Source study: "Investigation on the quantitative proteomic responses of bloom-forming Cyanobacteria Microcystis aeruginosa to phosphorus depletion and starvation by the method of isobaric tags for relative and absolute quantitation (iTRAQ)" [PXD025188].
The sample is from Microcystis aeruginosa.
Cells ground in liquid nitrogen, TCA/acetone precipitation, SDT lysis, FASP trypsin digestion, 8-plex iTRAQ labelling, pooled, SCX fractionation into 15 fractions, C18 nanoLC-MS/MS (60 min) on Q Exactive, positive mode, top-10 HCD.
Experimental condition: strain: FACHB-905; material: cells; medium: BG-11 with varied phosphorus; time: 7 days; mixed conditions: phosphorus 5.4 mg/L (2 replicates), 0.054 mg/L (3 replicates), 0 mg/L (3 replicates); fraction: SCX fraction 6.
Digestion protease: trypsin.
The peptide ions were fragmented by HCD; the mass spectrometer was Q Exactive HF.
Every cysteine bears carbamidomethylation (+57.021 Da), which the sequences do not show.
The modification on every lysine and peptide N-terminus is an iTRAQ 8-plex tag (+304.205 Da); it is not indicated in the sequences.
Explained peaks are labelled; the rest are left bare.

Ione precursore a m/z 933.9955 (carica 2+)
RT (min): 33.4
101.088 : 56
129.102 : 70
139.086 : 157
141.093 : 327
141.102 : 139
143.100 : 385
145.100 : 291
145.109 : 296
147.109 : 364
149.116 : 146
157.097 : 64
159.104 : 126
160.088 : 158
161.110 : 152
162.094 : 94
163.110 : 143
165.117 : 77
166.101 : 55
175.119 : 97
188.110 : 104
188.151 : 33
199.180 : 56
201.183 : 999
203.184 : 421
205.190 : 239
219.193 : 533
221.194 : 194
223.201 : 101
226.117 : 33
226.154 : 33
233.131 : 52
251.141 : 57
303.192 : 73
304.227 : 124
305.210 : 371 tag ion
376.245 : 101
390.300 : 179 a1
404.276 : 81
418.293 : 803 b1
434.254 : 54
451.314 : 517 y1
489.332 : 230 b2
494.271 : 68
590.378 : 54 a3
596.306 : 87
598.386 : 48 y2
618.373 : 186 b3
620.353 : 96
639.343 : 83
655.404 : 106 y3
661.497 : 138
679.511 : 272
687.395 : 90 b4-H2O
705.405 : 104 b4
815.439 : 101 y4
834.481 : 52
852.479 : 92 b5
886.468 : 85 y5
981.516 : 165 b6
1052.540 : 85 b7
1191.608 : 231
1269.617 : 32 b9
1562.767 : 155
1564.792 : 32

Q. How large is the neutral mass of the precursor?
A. The value is 1865.976 Da, the product of (m/z − 1.00728) and 2.

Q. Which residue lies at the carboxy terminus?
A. K, lysine.

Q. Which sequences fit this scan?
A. LAESFEACGFK [secure, 99%]

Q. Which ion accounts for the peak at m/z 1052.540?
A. What appears at m/z 1052.540 is b7, namely the first 7 residues (LAESFEA), charge 1+.

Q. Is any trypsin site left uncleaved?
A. Zero.

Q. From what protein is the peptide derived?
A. L-threonine dehydratase (ilvA, B0JKS6), residues 384 to 394.

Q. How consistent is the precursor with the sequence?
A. By calculation the m/z is 933.9976, which means an error of -2.3 ppm.